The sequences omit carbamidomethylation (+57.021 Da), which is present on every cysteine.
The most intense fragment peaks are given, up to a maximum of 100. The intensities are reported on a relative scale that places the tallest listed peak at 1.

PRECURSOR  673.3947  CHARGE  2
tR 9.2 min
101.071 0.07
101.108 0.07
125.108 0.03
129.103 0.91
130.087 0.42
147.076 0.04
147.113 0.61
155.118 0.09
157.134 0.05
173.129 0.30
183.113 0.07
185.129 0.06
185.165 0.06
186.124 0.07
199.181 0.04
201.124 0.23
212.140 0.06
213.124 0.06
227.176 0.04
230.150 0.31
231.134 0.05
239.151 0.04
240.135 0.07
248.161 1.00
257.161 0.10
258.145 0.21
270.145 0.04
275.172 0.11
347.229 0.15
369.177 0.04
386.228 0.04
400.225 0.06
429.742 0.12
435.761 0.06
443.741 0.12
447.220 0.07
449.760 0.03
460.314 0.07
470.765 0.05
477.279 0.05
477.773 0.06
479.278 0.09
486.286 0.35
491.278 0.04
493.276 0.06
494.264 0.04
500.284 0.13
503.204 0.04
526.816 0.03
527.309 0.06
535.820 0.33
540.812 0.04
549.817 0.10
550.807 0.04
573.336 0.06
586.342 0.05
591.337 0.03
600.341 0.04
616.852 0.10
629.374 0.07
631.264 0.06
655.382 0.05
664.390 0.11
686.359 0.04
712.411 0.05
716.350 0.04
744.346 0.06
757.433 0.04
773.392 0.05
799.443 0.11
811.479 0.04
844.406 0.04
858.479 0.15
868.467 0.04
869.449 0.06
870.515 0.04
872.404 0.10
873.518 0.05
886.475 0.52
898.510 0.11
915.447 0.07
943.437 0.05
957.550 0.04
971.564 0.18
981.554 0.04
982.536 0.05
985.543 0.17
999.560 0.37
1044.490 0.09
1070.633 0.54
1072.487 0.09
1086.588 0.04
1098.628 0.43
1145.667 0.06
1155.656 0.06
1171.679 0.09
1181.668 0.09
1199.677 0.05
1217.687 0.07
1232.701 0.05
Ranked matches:
1) LSSGKRQELVTK, 0.99
Mods: none; Calculated mass: 1344.7725 Da; Error: +1.7 ppm; Share of listed intensity explained: 66%; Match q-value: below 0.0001; Measured neutral mass: 1344.775 Da; Stretches of unproven order: S3-K5
Peak identities:
101.071  immonium Q
101.108  immonium K
129.103  y1-H2O
130.087  y1-NH3
147.113  y1
173.129  a2
183.113  b2-H2O
186.124  GK internal
201.124  b2
230.150  y2-H2O
231.134  y2-NH3
248.161  y2
270.145  b3-H2O
347.229  y3
443.741  b8^2
460.314  y4
491.278  b9-H2O^2
500.284  b9^2
540.812  b10-H2O^2
549.817  b10^2
573.336  y10^2
591.337  b11-H2O^2
600.341  b11^2
616.852  y11^2
629.374  b6
664.390  p-H2O^2
757.433  b7
858.479  a8
868.467  b8-H2O
869.449  b8-NH3
873.518  y7
886.475  b8
971.564  a9
981.554  b9-H2O
982.536  b9-NH3
999.560  b9
1070.633  a10
1098.628  b10
1145.667  y10
1171.679  a11
1181.668  b11-H2O
1199.677  b11
1232.701  y11

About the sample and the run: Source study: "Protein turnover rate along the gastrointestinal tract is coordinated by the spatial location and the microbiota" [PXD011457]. Origin (species): Mus musculus. Sample conditions: fraction: SAX fraction pH 11. Proteins were cut into peptides with trypsin. Fragmentation mode: HCD.